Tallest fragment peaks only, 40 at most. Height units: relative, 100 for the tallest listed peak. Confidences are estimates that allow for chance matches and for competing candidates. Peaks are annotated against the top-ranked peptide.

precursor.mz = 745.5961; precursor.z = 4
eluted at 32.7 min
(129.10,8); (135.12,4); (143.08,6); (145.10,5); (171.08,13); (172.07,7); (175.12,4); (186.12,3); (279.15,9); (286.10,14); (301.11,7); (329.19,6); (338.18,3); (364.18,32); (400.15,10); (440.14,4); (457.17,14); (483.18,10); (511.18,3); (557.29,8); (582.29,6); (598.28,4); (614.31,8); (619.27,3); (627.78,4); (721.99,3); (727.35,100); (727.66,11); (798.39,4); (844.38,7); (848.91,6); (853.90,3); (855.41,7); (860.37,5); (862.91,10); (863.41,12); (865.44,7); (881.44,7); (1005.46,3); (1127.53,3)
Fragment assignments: 175.12 = y1 +R, 329.19 = y3 +GP, 557.29 = y5 +PM, 279.15 = y5++, 614.31 = y6 +G, 727.35 = y7 +P[Oxidation], 364.18 = y7++, 798.39 = y8 +A, 855.41 = y9 +G, 627.78 = y13++, 172.07 = b2 +NG, 301.11 = b3 +E, 844.38 = b9, 1127.53 = b12 +P[Oxidation]GL, 619.27 = y13-NH3++, 143.08 = P[Oxidation]G-CO internal, 171.08 = P[Oxidation]G internal, 186.12 = KG internal, 286.10 = P[Oxidation]GD internal, 400.15 = P[Oxidation]GDN internal, 457.17 = P[Oxidation]GDNG internal
Possible identities:
* NGEKGETGAP[Oxidation]GLKGENGLP[Oxidation]GDNGAP[Oxidation]GPMGPR	0.35
* something else	0.65
Measured neutral mass: 2978.355 Da

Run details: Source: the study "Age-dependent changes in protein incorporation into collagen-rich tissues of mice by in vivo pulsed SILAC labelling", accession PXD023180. Derived from Mus musculus. Bone/cartilage: DTT/IAA, 4 M GuHCl, trypsin; plasma and cryomilled skin: urea/SDS extraction, methanol/chloroform precipitation, trypsin; C18 SPE. Nano-LC (50 cm EASY-Spray, 60 min gradient) on Orbitrap Fusion Lumos or Q Exactive HF. Experimental condition: treatment: pulsed SILAC heavy lysine diet. Digestion protease: trypsin. Fragmentation was carried out by HCD.